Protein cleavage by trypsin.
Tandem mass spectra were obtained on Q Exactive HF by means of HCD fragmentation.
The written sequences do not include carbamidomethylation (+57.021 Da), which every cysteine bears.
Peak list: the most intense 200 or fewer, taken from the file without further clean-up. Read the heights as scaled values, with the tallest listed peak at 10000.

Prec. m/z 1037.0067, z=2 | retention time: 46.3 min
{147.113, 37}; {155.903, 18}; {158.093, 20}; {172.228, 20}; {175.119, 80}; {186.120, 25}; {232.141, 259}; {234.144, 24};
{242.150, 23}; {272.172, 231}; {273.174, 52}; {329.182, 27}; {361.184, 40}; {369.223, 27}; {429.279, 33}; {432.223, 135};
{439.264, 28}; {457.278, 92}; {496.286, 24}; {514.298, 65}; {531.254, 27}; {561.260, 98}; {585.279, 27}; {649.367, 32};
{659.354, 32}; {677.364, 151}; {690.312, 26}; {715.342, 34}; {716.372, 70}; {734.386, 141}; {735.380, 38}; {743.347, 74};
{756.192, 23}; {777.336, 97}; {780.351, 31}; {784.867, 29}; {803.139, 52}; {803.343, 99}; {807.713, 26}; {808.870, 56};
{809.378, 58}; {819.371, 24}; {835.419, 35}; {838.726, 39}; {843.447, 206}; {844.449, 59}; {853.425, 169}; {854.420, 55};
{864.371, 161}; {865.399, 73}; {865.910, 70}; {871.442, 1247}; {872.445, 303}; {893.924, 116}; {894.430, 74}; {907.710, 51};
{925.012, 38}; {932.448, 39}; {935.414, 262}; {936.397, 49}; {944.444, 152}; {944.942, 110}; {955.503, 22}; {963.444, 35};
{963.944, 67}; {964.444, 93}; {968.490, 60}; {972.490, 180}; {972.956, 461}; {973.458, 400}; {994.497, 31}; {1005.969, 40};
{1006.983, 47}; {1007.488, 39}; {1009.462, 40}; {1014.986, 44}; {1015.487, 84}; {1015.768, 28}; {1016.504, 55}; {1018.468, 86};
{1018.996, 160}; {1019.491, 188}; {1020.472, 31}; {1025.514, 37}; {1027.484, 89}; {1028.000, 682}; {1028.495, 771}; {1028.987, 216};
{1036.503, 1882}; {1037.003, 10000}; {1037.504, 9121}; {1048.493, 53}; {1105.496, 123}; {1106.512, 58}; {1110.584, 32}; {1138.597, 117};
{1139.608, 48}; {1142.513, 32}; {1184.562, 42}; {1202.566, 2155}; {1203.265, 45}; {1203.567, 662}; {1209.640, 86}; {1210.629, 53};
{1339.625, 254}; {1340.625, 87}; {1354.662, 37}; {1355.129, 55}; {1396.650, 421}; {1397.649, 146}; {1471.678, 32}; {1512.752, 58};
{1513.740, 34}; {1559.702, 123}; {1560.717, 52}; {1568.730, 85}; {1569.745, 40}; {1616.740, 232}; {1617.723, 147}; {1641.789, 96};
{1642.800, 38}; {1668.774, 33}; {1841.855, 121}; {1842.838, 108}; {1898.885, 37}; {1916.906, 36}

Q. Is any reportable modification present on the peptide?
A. No, there is none to report.

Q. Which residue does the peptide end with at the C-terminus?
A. It is arginine (R).

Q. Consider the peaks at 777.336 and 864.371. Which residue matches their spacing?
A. The gap comes to 87.035. The residue that fits is serine (S), residue mass 87.032.

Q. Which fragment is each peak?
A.
y1 +R	175.12
y2 +G	232.14
y3 +E	361.18
y4 +A	432.22
y5 +E	561.26
y6 +E	690.31
y7 +S	777.34
y8 +S	864.37
y9 +A	935.41
y10 +L	1048.49
y12 +PG	1202.57
y13 +H	1339.63
y14 +G	1396.65
y15 +Y	1559.70
y15++	780.35
y16 +G	1616.74
y16++	808.87
y17++ +L	865.40
y18++ +G	893.92
y19++ +T	944.44
y20++ +G	972.96
b2 +KG	186.12
b5 +TGL	457.28
b6 +G	514.30
b7 +Y	677.36
b8 +G	734.39
b9 +H	871.44
b10 +P	968.49
b11 +G	1025.51
b12 +L	1138.60
b13 +A	1209.64
b16 +SSE	1512.75
b17 +E	1641.79
b19 +AE	1841.86
b20 +G	1898.89
y1-NH3	158.09
y12-H2O	1184.56
y20-H2O++	963.94
y20-NH3++	964.44
b5-H2O	439.26
b6-H2O	496.29
b7-H2O	659.35
b8-H2O	716.37
b9-H2O	853.43
a5	429.28
a7	649.37
a9	843.45
precursor-H2O++	1028.00
precursor++	1037.00
internal GLA	242.15
internal GTGL	329.18
y16++ iso1	809.38
a9 iso1	844.45
b9 iso1	872.45
y18++ iso1	894.43
y19++ iso1	944.94
y20++ iso1	973.46
precursor-H2O++ iso1	1028.50
precursor++ iso1	1037.50
b12 iso1	1139.61
y12 iso1	1203.57
y13 iso1	1340.63
y14 iso1	1397.65
y15 iso1	1560.72
b17 iso1	1642.80

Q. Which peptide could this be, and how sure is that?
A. KGTGLGYGHPGLASSEEAEGR, 99%

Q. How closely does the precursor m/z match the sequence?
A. Against the calculated m/z of 1037.0034, the error is +3.2 ppm.

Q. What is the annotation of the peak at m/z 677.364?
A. The identity of the m/z 677.364 peak is b7: the first 7 residues (KGTGLGY), charge 1+.

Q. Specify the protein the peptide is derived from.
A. RNA-binding protein 6 (RBM6, P78332), residues 1066 to 1086.

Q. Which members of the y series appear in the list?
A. y1, y2, y3, y4, y5, y6, y7, y8, y9, y10, y12, y13, y14, y15, y16, y17, y18, y19 and y20.